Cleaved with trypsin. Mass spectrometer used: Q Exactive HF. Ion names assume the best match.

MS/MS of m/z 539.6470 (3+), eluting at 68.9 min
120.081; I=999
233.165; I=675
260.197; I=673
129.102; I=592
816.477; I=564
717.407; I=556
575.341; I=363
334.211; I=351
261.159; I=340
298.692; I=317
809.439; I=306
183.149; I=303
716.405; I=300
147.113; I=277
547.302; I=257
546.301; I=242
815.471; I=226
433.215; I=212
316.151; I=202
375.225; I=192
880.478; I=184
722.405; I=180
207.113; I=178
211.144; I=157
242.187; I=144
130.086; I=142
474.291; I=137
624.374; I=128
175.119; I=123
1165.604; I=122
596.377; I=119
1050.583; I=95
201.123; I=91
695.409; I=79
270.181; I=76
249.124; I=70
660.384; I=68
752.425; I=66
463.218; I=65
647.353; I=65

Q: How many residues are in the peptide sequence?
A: 15 residues.

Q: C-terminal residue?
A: K, lysine.

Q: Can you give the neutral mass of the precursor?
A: The neutral mass is 1615.919 Da, from (m/z − 1.00728) × 3.

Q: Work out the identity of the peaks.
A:
  147.113 y1 +K
  260.197 y2 +I
  375.225 y3 +D
  474.291 y4 +V
  575.341 y5 +T
  722.405 y6 +F
  809.439 y7 +S
  880.478 y8 +A
  1050.583 y10 +GI
  1165.604 y11 +D
  647.353 y12^2+ +K
  752.425 y14^2+ +PL
  211.144 b2 +IP
  624.374 b6
  129.102 y1-H2O
  130.086 y1-NH3
  242.187 y2-H2O
  183.149 a2
  596.377 a6
  201.123 int(TV)
  249.124 int(FT)
  316.151 int(TVD)
  463.218 int(FTVD)
  120.081 imm. F

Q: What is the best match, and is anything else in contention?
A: IPLKDGIASFTVDIK - very high
Likely co-fragmented peptide: FLVGILGSNR (2+), giving y1 175.119, b2 261.159, y4 433.215, y5 546.301, y7 716.405, y8 815.471